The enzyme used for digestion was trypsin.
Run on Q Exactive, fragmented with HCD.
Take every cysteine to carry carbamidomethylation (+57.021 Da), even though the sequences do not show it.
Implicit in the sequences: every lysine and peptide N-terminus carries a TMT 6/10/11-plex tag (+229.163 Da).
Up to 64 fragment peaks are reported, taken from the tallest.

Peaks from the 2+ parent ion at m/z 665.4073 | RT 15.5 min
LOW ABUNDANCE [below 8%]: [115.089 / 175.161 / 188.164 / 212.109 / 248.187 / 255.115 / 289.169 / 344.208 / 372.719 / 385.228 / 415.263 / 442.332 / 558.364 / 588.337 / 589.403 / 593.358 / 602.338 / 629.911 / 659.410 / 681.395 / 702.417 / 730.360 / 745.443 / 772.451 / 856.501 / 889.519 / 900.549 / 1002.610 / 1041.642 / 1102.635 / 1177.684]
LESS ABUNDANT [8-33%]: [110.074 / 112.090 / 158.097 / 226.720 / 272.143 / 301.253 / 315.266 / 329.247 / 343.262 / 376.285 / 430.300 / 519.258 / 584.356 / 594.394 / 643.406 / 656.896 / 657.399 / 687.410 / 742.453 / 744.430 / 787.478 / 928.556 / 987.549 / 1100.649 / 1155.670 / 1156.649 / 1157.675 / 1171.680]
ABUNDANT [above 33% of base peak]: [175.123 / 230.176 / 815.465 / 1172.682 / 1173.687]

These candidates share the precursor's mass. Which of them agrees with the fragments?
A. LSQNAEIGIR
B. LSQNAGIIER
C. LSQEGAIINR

C, peptide LSQEGAIINR.

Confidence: high, 90%
Annotation: 112.090 [imm. R-NH3], 158.097 [y1-NH3], 175.123 [y1], 230.176 [tag ion], 272.143 [y2-NH3], 289.169 [y2], 315.266 [a1], 343.262 [b1], 385.228 [y3-NH3], 430.300 [b2], 558.364 [b3], 643.406 [y6], 656.896 [precursor-NH3^2], 657.399 [precursor-NH3^2 M+1], 659.410 [a4], 687.410 [b4], 744.430 [b5], 745.443 [b5 M+1], 772.451 [y7], 787.478 [a6], 815.465 [b6], 900.549 [a7], 928.556 [b7], 987.549 [y9], 1041.642 [b8], 1155.670 [b9]